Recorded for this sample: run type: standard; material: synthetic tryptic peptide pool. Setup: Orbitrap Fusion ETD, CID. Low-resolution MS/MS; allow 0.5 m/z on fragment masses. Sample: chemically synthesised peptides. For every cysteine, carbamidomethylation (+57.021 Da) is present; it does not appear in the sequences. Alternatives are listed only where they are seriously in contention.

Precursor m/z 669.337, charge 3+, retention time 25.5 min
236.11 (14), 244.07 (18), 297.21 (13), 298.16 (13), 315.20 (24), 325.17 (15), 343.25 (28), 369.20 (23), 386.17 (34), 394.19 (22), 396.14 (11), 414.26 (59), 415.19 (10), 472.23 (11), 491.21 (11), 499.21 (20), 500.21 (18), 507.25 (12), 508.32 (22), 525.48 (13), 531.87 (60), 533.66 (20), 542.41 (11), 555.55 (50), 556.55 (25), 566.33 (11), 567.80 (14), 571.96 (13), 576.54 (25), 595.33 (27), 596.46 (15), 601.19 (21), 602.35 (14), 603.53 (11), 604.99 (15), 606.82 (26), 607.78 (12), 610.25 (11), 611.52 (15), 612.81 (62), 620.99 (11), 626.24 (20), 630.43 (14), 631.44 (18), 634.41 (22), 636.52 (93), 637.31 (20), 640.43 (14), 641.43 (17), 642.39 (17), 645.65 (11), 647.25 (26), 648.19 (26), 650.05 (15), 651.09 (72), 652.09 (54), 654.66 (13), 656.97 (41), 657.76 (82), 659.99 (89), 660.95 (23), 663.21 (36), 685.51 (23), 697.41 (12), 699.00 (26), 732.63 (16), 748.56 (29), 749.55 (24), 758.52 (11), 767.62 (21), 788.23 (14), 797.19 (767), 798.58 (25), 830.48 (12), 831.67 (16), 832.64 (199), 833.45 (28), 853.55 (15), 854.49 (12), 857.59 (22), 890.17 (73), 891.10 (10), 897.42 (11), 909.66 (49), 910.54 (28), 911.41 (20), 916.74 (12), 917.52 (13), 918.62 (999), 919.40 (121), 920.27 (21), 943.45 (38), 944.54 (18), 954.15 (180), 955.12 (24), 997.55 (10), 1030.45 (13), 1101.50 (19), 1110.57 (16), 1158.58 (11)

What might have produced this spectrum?
VAGDAPVEQATAETASPVHR
Estimated probability: 98%

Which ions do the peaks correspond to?
918.62 = y18^2+, 797.19 = y15^2+, 832.64 = y16^2+, 954.15 = y19^2+, 636.52 = y19^3+, 890.17 = y17^2+, 414.26 = b5, 748.56 = y14^2+, 343.25 = b4, 595.33 = y5, 699.00 = y13^2+, 798.58 = b17^2+, 508.32 = y4, 634.41 = y12^2+, 767.62 = y7, 415.19 = b5 13C